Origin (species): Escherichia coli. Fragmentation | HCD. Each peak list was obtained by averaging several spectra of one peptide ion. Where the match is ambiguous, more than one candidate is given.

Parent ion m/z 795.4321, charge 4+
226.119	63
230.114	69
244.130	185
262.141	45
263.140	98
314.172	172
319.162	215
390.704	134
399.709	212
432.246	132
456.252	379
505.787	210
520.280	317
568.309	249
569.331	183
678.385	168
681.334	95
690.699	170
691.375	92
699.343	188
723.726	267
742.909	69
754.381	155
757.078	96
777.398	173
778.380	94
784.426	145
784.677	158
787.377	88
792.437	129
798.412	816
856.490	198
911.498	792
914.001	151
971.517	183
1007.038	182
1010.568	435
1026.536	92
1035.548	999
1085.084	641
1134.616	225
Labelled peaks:
* 262.14 = y2
* 319.16 = y3
* 432.25 = y4
* 678.39 = y13²⁺
* 742.91 = y14²⁺
* 792.44 = y15²⁺
* 856.49 = y16²⁺
* 914.00 = y17²⁺
* 971.52 = y18²⁺
* 1007.04 = y19²⁺
* 1035.55 = y20²⁺
* 690.70 = y20³⁺
* 1085.08 = y21²⁺
* 723.73 = y21³⁺
* 1134.62 = y22²⁺
* 699.34 = b7
* 798.41 = b8
* 399.71 = b8²⁺
* 911.50 = b9
* 456.25 = b9²⁺
* 1010.57 = b10
* 505.79 = b10²⁺
* 244.13 = y2-H2O
* 681.33 = b7-H2O
* 390.70 = b8-H2O²⁺
Possible peptides:
- TPRGDATVLVVGADDKVETRPIVASQAIGDK, near certain
Modifications: none; Elemental formula: C136H232N40O47; Matched intensity: 76%; Cleavages seen: 15 of 30; Species: Escherichia coli; Residues the ladder does not order: T1-T7, T19-A27, D30-K31